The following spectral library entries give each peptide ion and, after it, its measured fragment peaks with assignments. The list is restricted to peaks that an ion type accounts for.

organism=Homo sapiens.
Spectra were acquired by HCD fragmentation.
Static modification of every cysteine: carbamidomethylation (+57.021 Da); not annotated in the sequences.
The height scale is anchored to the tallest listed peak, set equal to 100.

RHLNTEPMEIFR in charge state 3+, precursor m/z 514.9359
110.072 4 (immonium H);
112.088 4 (immonium R-NH3);
120.082 6 (immonium F);
157.109 3 (y1-H2O);
158.093 4 (y1-NH3);
175.120 20 (y1);
198.088 8 (int(NT-H2O));
201.106 14 (int(PM-CO));
216.099 4 (int(NT));
227.103 3 (int(EP));
229.102 10 (int(PM));
231.098 4 (int(TE));
251.152 4 (int(HL));
261.092 7 (int(ME));
261.152 23 (b4 2+);
277.142 9 (b2-NH3);
294.169 27 (b2);
302.671 31 (b5-H2O 2+);
305.162 8 (y2-NH3);
311.676 9 (b5 2+);
322.189 9 (y2);
358.145 14 (int(EPM));
367.193 5 (b6-H2O 2+);
379.258 8 (a3);
389.243 6 (b3-H2O);
396.709 11 (y6 2+);
407.253 22 (b3);
435.273 24 (y3);
471.229 5 (int(PMEI));
521.297 27 (b4);
546.306 6 (y4-H2O);
564.317 42 (y4);
594.351 9 (a5);
604.334 20 (b5-H2O);
622.345 15 (b5);
695.358 37 (y5);
723.393 17 (a6);
751.388 24 (b6);
775.388 5 (y6-NH3);
792.411 100 (y6);
903.447 3 (y7-H2O)
Chance of being right: 0.99

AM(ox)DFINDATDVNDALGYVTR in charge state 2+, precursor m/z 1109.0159
120.081 44 (immonium F);
136.075 24 (immonium Y);
143.118 11 (int(LG-CO));
155.081 19 (b2-CH4SO);
171.113 10 (int(LG));
175.119 40 (y1);
183.113 12 (int(VT-H2O));
185.127 16 (int(AL));
201.123 21 (int(VT));
219.079 39 (b2);
228.135 15 (int(IN));
235.107 8 (int(DF-CO));
263.102 20 (int(DF));
270.108 26 (b3-CH4SO);
276.165 16 (y2);
334.106 100 (b3);
343.160 12 (int(IND));
375.238 24 (y3);
410.137 13 (int(M(ox)DF));
453.181 52 (a4);
481.174 33 (b4);
594.260 7 (b5);
595.322 43 (y5);
708.406 18 (y6);
779.441 79 (y7);
894.466 18 (y8);
1008.511 42 (y9);
1222.600 41 (y11);
1323.652 42 (y12);
1394.697 37 (y13);
1509.717 33 (y14);
1623.761 48 (y15)
Chance of being right: 0.99

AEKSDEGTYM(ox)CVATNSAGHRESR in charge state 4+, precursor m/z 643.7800
110.071 3 (immonium H);
133.043 7 (immonium C(cam));
136.076 37 (immonium Y);
173.092 9 (a2);
175.119 3 (y1);
201.087 5 (b2);
232.111 8 (int(CV-CO));
260.105 2 (int(CV));
262.150 15 (y2);
308.073 2 (int(M(ox)C));
311.105 2 (int(YM(ox)));
329.180 1 (b3);
400.674 2 (b8-H2O 2+);
450.222 4 (y8 2+);
507.245 7 (y9 2+);
531.241 9 (b5);
548.768 2 (y10-H2O 2+);
549.255 4 (y10-NH3 2+);
555.729 7 (b10-H2O 2+);
557.770 26 (y10 2+);
584.281 4 (y11-H2O 2+);
584.778 7 (y11-NH3 2+);
593.289 100 (y11 2+);
627.784 4 (precursor-CH4SO 4+);
628.031 4 (precursor-CH4SO 4+ isotope);
660.281 3 (b6);
713.839 2 (y13-H2O 2+);
714.323 7 (y13-NH3 2+);
722.838 58 (y13 2+);
764.356 12 (y14-CH4SO 2+);
796.356 16 (y14 2+);
800.344 8 (b8-H2O);
818.352 8 (b8);
963.402 4 (b9-H2O);
981.412 6 (b9)
Chance of being right: 0.90

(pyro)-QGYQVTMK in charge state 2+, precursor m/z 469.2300
129.104 21 (y1-H2O);
130.089 20 (y1-NH3);
136.078 100 (immonium Y);
147.115 50 (y1);
169.064 5 (b2);
260.149 4 (y2-H2O);
278.158 26 (y2);
292.135 33 (int(YQ));
304.135 27 (a3);
332.129 18 (b3);
349.157 24 (int(GYQ));
379.208 81 (y3);
460.191 42 (b4);
478.278 63 (y4);
559.262 13 (b5);
589.315 22 (y5-NH3);
606.340 15 (y5);
642.300 6 (b6-H2O)
Chance of being right: 0.99

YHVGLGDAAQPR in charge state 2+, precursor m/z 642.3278
110.071 14 (immonium H);
136.075 5 (immonium Y);
175.118 2 (y1);
209.139 6 (int(HV-CO));
237.134 9 (int(HV));
255.144 4 (y2-NH3);
272.171 7 (y2);
273.133 17 (a2);
301.128 100 (b2);
382.186 2 (b3-H2O);
400.196 30 (b3);
457.218 5 (b4);
471.262 1 (y4);
542.303 23 (y5);
560.794 15 (y11 2+);
570.302 4 (b5);
633.320 2 (precursor-H2O 2+);
633.817 2 (precursor-NH3 2+);
657.327 2 (y6);
714.350 17 (y7);
827.432 6 (y8);
884.455 59 (y9);
983.523 56 (y10)
Chance of being right: 0.99